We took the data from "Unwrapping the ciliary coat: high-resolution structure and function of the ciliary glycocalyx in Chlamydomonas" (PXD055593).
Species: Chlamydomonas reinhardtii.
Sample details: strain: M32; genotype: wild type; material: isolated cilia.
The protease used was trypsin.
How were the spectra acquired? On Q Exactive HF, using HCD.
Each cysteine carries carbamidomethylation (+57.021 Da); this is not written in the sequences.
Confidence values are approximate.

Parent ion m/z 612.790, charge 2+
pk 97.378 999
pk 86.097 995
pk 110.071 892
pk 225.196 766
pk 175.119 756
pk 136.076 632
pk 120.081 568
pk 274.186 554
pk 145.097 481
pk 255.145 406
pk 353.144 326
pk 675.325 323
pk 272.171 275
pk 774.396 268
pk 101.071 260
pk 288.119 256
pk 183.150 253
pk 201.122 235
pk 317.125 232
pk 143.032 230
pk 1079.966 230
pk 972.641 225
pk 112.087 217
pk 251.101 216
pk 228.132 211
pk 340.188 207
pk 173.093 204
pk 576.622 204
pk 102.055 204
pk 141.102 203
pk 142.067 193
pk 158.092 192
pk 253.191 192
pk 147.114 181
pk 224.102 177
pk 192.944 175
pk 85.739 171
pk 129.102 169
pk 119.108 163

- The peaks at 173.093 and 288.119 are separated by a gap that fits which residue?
  gap=115.026; residue=aspartate (D); residue mass=115.027

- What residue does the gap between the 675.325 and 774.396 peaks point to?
  The gap equals 99.071 and corresponds to valine (V), which has a residue mass of 99.068.

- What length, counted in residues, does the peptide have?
  Peptide length = 11 residues.

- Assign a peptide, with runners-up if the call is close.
  TADYVMANSPR (0.99)

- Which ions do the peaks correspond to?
  175.119: y1 | 272.171: y2 | 675.325: y6 | 774.396: y7 | 173.093: b2 | 288.119: b3 | 158.092: y1-NH3 | 255.145: y2-NH3 | 145.097: a2 | 112.087: immonium R-NH3 | 136.076: immonium Y